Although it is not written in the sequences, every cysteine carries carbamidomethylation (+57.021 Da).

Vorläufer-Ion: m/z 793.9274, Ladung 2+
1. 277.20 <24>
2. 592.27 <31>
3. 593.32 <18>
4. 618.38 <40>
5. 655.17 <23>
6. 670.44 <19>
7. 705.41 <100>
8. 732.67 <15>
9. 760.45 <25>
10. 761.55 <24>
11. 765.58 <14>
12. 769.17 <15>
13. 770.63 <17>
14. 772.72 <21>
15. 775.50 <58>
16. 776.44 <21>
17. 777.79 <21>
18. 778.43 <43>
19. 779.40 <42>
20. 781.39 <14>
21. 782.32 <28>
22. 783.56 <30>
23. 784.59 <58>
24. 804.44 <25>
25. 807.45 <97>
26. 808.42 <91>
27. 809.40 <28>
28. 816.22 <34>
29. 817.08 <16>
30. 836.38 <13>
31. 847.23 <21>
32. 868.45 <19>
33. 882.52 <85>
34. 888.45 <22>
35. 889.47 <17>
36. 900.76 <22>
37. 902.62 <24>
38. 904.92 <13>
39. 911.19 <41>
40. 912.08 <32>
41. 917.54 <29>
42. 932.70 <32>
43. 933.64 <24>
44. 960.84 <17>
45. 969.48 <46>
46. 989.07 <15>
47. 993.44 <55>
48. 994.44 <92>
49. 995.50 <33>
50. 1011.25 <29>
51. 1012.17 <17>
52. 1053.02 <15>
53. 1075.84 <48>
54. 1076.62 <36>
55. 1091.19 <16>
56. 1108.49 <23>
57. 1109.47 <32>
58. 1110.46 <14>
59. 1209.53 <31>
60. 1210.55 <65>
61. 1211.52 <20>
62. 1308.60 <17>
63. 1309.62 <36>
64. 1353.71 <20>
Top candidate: DLQEAILVSPMGVSK
Match confidence: 90%
Alternative assignments: none found
Modified residues: none | Formula: C69H119N17O23S | Mass error: +1.1 ppm | Bonds covered: 5 of 14 | Order not fixed by the main ion series: D1-I6, P10-V13, S14-K15
Marked peaks: 618.38 = y6, 670.44 = b6, 705.41 = y7, 783.56 = b7, 804.44 = y8, 882.52 = b8, 917.54 = y9, 969.48 = b9, 1353.71 = b13

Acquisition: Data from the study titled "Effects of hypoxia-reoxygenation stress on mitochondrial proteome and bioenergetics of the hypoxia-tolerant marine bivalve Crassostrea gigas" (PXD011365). Source organism: Magallana gigas. The proteins had been digested by trypsin. Precursors were fragmented using CID. The fragment scans are low resolution (about ±0.5 m/z).